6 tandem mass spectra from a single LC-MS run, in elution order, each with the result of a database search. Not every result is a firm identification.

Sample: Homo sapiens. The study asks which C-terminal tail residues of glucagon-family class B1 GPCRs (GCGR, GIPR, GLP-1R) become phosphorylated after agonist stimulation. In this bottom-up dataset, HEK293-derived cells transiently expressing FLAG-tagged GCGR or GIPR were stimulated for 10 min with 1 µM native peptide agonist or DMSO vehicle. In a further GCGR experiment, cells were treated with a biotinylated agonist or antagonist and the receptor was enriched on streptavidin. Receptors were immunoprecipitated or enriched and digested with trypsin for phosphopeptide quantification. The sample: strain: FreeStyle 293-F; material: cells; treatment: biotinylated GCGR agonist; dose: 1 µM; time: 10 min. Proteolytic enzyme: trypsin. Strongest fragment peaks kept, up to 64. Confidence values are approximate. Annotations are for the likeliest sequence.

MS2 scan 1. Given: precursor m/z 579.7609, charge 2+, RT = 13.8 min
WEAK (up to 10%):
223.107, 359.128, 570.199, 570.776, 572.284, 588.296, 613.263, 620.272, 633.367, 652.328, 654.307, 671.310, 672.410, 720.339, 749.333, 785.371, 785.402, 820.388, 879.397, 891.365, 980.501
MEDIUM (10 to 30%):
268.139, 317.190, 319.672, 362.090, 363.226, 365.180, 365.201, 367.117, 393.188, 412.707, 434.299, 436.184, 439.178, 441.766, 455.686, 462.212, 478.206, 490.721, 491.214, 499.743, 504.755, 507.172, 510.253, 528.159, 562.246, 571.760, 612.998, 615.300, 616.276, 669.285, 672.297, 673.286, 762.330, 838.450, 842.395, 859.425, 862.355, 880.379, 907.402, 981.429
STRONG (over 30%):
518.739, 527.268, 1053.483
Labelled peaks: none
Ranking: not identified

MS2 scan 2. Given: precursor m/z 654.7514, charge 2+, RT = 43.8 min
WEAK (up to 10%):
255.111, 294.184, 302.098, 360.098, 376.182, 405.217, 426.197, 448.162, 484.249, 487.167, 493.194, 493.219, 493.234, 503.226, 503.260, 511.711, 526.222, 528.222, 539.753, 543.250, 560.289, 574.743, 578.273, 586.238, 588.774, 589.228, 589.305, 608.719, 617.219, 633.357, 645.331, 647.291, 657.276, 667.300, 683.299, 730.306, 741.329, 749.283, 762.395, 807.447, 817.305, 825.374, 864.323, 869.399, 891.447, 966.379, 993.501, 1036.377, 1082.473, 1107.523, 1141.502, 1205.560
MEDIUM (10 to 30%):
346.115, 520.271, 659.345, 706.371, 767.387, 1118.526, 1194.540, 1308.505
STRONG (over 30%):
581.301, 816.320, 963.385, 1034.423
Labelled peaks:
y5: 683.299
y8: 1034.423
y9++: 574.743
p: 1308.505
Ranking:
1) C(+57.02)NMGYEYSER (30%)
2) another sequence or form (70%)

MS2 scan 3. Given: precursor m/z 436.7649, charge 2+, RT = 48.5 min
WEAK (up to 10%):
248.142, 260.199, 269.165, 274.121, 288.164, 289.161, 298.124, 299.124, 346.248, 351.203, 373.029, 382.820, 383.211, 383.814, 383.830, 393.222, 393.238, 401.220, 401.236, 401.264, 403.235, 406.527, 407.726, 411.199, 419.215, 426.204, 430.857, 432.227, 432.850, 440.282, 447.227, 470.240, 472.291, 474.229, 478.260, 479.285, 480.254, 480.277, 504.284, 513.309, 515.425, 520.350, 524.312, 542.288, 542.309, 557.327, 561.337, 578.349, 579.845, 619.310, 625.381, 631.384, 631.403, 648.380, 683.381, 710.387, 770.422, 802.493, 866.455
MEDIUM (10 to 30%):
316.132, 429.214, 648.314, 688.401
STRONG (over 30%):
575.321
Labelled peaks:
y2: 260.199
y4: 478.260
y5: 575.321
y5++: 288.164
y6: 688.401
PSM-H2O internal: 298.124
PSM internal: 316.132
LPSM internal: 429.214
Ranking:
1) ALLPSMIK (50%)
2) another sequence or form (50%)

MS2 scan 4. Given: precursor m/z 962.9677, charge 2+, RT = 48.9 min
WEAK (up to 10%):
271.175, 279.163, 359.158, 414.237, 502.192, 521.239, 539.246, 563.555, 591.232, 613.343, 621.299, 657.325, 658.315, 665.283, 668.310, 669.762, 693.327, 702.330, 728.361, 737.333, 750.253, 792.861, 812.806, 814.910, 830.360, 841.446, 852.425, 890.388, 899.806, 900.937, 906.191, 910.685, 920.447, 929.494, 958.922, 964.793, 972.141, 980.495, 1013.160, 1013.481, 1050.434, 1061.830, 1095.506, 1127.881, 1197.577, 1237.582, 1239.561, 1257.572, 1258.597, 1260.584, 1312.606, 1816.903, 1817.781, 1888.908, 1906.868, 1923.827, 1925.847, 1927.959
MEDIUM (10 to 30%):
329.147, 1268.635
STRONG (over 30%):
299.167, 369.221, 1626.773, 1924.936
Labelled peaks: none
Ranking: not identified

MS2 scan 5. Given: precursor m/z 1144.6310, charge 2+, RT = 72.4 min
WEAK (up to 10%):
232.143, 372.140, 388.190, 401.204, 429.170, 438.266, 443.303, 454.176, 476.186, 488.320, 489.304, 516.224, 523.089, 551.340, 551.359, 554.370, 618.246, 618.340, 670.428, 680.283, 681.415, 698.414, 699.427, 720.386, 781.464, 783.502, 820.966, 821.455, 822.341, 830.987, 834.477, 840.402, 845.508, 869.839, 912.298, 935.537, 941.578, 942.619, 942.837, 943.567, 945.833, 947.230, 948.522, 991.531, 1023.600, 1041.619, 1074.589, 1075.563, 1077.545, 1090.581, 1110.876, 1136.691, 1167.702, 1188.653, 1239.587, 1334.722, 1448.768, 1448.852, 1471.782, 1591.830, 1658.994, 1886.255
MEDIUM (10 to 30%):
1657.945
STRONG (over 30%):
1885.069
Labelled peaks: none
Ranking: no confident match

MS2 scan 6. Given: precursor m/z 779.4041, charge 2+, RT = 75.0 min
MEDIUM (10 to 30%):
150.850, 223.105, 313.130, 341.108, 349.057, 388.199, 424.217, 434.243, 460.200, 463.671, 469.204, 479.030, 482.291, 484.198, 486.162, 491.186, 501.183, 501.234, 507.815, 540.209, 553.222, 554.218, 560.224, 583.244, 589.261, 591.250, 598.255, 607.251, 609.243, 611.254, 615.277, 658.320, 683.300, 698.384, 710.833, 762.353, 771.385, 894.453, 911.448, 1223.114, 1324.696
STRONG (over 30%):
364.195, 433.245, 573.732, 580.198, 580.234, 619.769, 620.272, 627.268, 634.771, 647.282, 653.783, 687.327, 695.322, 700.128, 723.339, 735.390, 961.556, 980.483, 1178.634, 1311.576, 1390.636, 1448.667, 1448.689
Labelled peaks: none
Ranking: none found